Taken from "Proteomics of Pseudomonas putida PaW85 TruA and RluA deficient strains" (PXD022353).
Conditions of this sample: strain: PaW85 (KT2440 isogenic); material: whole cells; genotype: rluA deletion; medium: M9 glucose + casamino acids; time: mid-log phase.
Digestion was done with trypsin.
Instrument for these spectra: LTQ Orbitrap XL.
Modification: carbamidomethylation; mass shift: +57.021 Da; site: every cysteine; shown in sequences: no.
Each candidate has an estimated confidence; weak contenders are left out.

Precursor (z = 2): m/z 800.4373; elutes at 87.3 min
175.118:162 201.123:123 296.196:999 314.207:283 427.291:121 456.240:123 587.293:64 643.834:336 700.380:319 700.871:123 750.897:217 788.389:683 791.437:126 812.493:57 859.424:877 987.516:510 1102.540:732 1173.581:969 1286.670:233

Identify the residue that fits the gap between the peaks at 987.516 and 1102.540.
Difference 115.024, in line with aspartate (D) (residue mass 115.027).

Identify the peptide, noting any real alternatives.
VTLLADKAGQAEVER
Assignment confidence: high, 99%

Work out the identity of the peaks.
175.118 [y1], 201.123 [b2], 296.196 [b3-18], 314.207 [b3], 427.291 [b4], 587.293 [y11^2], 643.834 [y12^2], 700.380 [y13^2], 750.897 [y14^2], 788.389 [y7], 791.437 [precursor-18^2], 812.493 [b8], 859.424 [y8], 987.516 [y9], 1102.540 [y10], 1173.581 [y11], 1286.670 [y12]

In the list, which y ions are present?
y1, y7, y8, y9, y10, y11, y12, y13 and y14.

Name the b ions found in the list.
b2, b3, b4 and b8.